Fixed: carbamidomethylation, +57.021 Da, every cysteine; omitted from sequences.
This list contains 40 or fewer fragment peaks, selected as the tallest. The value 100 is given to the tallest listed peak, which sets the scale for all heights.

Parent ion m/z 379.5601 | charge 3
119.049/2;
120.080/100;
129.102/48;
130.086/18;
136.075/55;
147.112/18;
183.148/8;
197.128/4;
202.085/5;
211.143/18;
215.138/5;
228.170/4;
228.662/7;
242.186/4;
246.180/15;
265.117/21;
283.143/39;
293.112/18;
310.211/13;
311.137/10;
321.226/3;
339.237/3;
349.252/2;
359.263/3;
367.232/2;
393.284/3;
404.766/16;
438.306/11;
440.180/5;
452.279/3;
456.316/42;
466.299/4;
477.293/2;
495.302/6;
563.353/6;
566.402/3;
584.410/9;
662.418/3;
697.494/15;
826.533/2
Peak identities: 147.112 -> y1 +K; 246.180 -> y2 +V; 359.263 -> y3 +L; 456.316 -> y4 +P; 228.662 -> y4++; 584.410 -> y5 +K; 697.494 -> y6 +I; 349.252 -> y6++; 826.533 -> y7 +E; 495.302 -> y8++ +Y; 311.137 -> b2 +FY; 440.180 -> b3 +E; 129.102 -> y1-H2O; 130.086 -> y1-NH3; 228.170 -> y2-H2O; 438.306 -> y4-H2O; 404.766 -> y7-H2O++; 283.143 -> a2; 183.148 -> internal PL-CO; 211.143 -> internal PL; 242.186 -> internal IK; 265.117 -> internal YE-CO; 293.112 -> internal YE; 310.211 -> internal PLV; 339.237 -> internal IKP; 120.080 -> imm F; 136.075 -> imm Y
Interpretation: FYEIKPLVK, probability 99%
Modified residues: none
Molecular formula: C57H89N11O13
Calculated mass: 1135.6641 Da
Precursor error: -5.0 ppm
Intensity explained: 92%
Source protein: BTB/POZ domain-containing protein KCTD14 (KCTD14, Q9BQ13)
Position in protein: 112-120
Protein's organism: Homo sapiens
Measured neutral mass: 1135.658 Da
Order not shown by the fragments: none

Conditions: Species sampled: Homo sapiens. The fragments were produced by HCD.